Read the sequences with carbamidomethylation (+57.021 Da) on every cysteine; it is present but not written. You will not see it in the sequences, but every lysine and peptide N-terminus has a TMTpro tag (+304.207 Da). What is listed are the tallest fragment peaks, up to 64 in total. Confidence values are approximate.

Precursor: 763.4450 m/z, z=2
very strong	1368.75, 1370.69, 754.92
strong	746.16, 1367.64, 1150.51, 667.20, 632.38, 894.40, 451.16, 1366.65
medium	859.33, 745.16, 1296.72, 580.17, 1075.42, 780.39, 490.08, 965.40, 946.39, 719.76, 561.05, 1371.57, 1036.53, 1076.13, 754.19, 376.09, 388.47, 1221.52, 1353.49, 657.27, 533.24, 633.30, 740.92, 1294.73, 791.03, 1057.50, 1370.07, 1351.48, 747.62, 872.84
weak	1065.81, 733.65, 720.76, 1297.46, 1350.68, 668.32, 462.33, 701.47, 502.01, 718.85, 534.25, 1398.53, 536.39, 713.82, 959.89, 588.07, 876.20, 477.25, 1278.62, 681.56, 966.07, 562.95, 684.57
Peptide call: ANAANLSEK (secure, 99%)
PTMs: only the fixed ones | Mass error: -0.2 ppm | Backbone bonds with an ion: 8 of 8 | From protein: Nebulin-related-anchoring protein (NRAP, Q86VF7) | Protein's organism: Homo sapiens
Marked peaks:
376.09  b1
451.16  y1
490.08  b2
533.24  a3
561.05  b3
580.17  y2
632.38  b4
633.30  b4 isotope
667.20  y3
668.32  y3 isotope
746.16  b5
754.19  p-H2O++
780.39  y4
859.33  b6
894.40  y5
946.39  b7
965.40  y6
1036.53  y7
1057.50  b8-H2O
1075.42  b8
1150.51  y8

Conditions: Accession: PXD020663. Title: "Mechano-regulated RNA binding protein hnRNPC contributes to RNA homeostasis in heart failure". Derived from Homo sapiens. Proteolysis: trypsin. The fragmentation method was CID, and the measurements were made on Orbitrap Fusion Lumos. Fragment masses are of low resolution, good to about 0.5 m/z.